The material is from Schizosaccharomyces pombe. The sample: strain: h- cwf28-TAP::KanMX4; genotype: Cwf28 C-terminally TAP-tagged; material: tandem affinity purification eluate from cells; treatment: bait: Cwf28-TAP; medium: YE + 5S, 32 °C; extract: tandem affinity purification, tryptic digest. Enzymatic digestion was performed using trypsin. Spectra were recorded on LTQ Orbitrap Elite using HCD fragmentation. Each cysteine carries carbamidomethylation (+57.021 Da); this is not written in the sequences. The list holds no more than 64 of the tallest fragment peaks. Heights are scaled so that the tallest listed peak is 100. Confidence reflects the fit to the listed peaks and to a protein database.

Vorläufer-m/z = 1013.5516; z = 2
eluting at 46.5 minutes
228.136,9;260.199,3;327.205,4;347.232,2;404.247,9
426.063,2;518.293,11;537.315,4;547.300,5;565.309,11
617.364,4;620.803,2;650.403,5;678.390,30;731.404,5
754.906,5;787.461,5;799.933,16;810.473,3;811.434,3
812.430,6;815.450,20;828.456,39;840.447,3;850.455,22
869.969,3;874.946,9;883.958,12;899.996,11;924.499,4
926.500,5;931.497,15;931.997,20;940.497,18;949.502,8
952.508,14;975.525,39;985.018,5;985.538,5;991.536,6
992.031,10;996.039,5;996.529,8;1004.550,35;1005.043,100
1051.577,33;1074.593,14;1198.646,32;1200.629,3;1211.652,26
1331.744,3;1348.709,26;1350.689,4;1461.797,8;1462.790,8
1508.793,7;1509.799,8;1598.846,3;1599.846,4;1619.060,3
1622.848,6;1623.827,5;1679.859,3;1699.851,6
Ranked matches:
1) NLVTHLHHVFPNVNGSIK (confident, 99%)
Chemical formula: C92H144N28O24 | Matched intensity: 87% | Bonds covered: 16 of 17 | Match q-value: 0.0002 | Source protein: Elongator complex protein 1 (elp1, O59704) | Location: 3-20 | Organism: Schizosaccharomyces pombe | Measured neutral mass: 2025.089 Da
Marked peaks:
228.136,9 "b2";260.199,3 "y2";327.205,4 "b3";347.232,2 "y3";404.247,9 "y4"
426.063,2 "none";518.293,11 "y5";537.315,4 "a5";547.300,5 "b5-H2O";565.309,11 "b5"
617.364,4 "y6";620.803,2 "none";650.403,5 "none";678.390,30 "b6";731.404,5 "y7"
754.906,5 "b13(2+)";787.461,5 "a7";799.933,16 "y14(2+)";810.473,3 "none";811.434,3 "y8-NH3"
812.430,6 "none";815.450,20 "b7";828.456,39 "y8";840.447,3 "b15(2+)";850.455,22 "y15(2+)"
869.969,3 "none";874.946,9 "b16-H2O(2+)";883.958,12 "b16(2+)";899.996,11 "y16(2+)";924.499,4 "none"
926.500,5 "none";931.497,15 "b17-H2O(2+)";931.997,20 "b17-NH3(2+)";940.497,18 "b17(2+)";949.502,8 "none"
952.508,14 "b8";975.525,39 "y9";985.018,5 "none";985.538,5 "none";991.536,6 "none"
992.031,10 "none";996.039,5 "none";996.529,8 "none";1004.550,35 "prec-H2O(2+)";1005.043,100 "prec-NH3(2+)"
1051.577,33 "b9";1074.593,14 "y10";1198.646,32 "b10";1200.629,3 "none";1211.652,26 "y11"
1331.744,3 "none";1348.709,26 "y12";1350.689,4 "none";1461.797,8 "y13";1462.790,8 "y13+i"
1508.793,7 "b13";1509.799,8 "b13+i";1598.846,3 "y14";1599.846,4 "y14+i";1619.060,3 "none"
1622.848,6 "b14";1623.827,5 "none";1679.859,3 "b15";1699.851,6 "none"